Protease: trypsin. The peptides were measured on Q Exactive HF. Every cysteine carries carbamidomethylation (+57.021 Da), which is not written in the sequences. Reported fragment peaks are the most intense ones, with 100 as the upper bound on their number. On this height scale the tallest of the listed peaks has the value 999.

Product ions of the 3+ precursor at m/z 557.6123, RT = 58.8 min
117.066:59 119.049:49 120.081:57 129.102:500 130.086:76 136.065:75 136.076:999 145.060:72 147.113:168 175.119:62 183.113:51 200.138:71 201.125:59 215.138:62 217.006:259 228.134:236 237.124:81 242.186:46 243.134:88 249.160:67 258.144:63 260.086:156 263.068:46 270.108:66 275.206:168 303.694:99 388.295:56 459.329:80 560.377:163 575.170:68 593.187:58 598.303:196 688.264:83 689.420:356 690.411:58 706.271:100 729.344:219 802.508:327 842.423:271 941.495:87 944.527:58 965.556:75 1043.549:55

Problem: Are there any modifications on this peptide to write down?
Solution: Yes, the following: oxidation on M4.

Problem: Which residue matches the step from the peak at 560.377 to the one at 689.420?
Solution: A residue mass of 129.043, that of glutamate (E), matches the observed gap of 129.043.

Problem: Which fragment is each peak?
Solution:
y1 +K	147.113
y2 +K	275.206
y3 +L	388.295
y4 +A	459.329
y5 +T	560.377
y6 +E	689.420
y7 +L	802.508
y8 +Y	965.556
b2 +SG	145.060
b3 +D	260.086
b6 +M[Oxidation]GE	593.187
b7 +L	706.271
y1-H2O	129.102
y1-NH3	130.086
b6-H2O	575.170
b7-H2O	688.264
a2	117.066
internal EL-CO	215.138
internal LK	242.186
internal EL	243.134
internal DM[Oxidation]	263.068
imm(Y)	136.076

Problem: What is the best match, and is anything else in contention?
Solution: SGDM[Oxidation]GELYLETALKK
Assignment confidence: 99%